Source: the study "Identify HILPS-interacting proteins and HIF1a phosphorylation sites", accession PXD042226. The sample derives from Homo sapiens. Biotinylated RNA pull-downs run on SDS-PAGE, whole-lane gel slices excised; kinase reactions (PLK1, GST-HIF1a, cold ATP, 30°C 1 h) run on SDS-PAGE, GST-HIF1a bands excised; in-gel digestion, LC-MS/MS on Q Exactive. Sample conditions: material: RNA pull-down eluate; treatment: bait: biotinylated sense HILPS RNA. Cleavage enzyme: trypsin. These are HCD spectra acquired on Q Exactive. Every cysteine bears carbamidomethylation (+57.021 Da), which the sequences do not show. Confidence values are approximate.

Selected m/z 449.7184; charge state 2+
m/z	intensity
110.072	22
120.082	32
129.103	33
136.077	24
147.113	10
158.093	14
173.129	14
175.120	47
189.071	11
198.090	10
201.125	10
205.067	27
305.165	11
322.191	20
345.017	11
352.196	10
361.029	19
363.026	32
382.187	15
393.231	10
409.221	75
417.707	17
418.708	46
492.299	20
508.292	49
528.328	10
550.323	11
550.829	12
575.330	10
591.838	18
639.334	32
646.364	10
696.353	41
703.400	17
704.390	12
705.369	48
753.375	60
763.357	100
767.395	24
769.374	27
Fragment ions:
175.120: y1
322.191: y2
393.231: y3
492.299: y4
639.334: y5
767.395: y7
189.071: b2
158.093: y1-NH3
305.165: y2-NH3
703.400: y7-CH4SO
120.082: Imm-F
Top candidate: MGAM[Oxidation]VAFR [0.99]
Elemental formula: C38H63N11O10S2
Share of listed intensity explained: 23%
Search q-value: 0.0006
Order taken from the database: none
Probable co-eluting peptide: M[Oxidation]GGMVSFR (2+), giving b2 205.067, y3 409.221, y4 508.292, y6 696.353, y7 753.375